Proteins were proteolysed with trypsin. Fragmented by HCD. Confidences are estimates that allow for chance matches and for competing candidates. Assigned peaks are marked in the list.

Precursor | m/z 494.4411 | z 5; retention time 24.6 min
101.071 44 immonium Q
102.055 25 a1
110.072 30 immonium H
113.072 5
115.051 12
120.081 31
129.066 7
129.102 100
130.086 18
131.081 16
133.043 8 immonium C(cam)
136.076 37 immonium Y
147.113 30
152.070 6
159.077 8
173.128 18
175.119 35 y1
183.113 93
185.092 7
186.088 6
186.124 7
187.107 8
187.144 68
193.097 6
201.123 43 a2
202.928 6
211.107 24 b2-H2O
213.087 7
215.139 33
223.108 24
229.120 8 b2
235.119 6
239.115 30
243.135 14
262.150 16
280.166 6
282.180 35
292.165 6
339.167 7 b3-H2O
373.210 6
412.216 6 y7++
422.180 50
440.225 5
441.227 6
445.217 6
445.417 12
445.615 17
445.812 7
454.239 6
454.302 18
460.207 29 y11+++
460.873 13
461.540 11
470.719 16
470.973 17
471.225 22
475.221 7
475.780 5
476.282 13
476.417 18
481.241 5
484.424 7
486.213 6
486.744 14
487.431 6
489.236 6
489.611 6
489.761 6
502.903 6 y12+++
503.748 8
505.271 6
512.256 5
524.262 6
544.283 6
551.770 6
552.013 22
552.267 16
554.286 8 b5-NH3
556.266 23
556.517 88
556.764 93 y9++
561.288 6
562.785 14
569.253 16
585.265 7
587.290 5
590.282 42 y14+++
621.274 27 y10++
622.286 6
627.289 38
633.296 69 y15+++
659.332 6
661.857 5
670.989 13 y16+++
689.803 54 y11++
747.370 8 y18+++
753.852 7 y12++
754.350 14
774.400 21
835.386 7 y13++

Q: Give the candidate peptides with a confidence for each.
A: EVQTIEVYKHEEC[Carbamidomethyl]SRPHNGR (very strong, 99%)

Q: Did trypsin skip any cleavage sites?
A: 1: after K9.

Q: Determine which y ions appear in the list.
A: y1, y7, y9, y10, y11, y12, y13, y14, y15, y16 and y18.

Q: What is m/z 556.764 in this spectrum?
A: The identity of the m/z 556.764 peak is y9++: the last 9 residues (ECSRPHNGR), charge 2+.